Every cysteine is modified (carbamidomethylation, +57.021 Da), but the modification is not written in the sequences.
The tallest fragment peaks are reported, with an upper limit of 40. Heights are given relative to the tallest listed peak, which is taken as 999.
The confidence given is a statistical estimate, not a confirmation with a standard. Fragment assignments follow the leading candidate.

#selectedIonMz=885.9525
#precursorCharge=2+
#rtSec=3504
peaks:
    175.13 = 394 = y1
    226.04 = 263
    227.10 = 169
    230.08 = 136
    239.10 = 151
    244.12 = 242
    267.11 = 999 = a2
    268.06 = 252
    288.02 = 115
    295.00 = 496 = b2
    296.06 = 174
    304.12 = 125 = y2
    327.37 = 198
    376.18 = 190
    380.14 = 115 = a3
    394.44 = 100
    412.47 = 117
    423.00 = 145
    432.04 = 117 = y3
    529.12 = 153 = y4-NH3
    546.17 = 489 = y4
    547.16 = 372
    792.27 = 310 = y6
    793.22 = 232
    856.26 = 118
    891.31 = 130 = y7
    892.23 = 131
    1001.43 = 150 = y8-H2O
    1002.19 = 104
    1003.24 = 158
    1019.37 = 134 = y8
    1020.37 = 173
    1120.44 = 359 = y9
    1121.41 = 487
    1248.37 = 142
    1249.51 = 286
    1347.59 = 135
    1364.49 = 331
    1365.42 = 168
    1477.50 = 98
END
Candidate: FFIDKTQVMDNKER, probability 99%
Formula: C78H123N21O24S | Theoretical neutral mass: 1769.8771 Da | Precursor error: +7.6 ppm | Explained intensity: 43% | Bonds covered: 9 of 13 | Order taken from the database: I3-K5, M9-D10

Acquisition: Species listed for the study: Vibrio cholerae O1 biovar El Tor str. N16961 and Vibrio phage ICP1_2006_E. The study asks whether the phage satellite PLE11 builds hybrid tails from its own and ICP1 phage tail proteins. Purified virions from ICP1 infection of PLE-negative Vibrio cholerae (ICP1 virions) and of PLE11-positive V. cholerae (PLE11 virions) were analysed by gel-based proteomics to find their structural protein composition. Sample conditions: strain: ICP1_2006_Dha_E deltaCRISPR deltacas2-3; material: purified ICP1 virions; genotype: PLE-negative host; treatment: infection with ICP1_2006_Dha_E deltaCRISPR deltacas2-3 at MOI 2.5. The digest was prepared with trypsin. Peptides were fragmented with HCD and the spectra were recorded on Orbitrap Fusion Lumos. The fragment scans are low resolution (about ±0.5 m/z).